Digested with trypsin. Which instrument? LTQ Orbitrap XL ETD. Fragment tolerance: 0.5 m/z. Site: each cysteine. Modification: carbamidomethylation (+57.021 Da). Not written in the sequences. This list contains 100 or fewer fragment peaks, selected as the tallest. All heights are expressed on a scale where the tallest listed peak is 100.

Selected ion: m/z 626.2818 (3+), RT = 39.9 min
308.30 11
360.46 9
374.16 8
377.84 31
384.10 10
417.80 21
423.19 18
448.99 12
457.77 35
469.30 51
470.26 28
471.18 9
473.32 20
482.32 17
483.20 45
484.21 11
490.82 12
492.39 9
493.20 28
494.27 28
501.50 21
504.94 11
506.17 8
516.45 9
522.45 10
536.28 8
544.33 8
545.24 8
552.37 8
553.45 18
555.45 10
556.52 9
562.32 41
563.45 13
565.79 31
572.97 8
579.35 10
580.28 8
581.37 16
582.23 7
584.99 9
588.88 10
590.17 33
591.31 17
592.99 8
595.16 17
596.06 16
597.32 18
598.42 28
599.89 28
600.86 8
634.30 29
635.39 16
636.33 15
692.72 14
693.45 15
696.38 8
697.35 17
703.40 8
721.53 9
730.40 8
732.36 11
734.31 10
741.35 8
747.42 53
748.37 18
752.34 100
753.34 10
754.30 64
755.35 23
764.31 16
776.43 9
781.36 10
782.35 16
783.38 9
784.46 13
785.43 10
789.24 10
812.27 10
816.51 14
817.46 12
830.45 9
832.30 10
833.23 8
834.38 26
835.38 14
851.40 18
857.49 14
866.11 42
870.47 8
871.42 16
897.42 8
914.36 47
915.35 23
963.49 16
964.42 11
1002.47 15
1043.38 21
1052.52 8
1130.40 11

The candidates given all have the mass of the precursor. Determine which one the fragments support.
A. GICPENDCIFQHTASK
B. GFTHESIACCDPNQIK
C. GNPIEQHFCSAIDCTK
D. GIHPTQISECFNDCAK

GIHPTQISECFNDCAK, labeled D. How many b and y ions match? 1 for A, 3 for B, 4 for C and 24 for D.

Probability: 0.99
Fragment ions: 493.20 = y4, 754.30 = y6, 377.84 = y6(2+), 914.36 = y7, 457.77 = y7(2+), 1043.38 = y8, 522.45 = y8(2+), 1130.40 = y9, 565.79 = y9(2+), 634.30 = b6, 747.42 = b7, 374.16 = b7(2+), 834.38 = b8, 417.80 = b8(2+), 963.49 = b9, 482.32 = b9(2+), 562.32 = b10(2+), 692.72 = b12(2+), 830.45 = b14(2+), 866.11 = b15(2+), 590.17 = y5-17, 730.40 = b7-17, 741.35 = b13-18(2+), 591.31 = y5-17+i, 748.37 = b7+i, 755.35 = y6+i, 835.38 = b8+i, 915.35 = y7+i, 964.42 = b9+i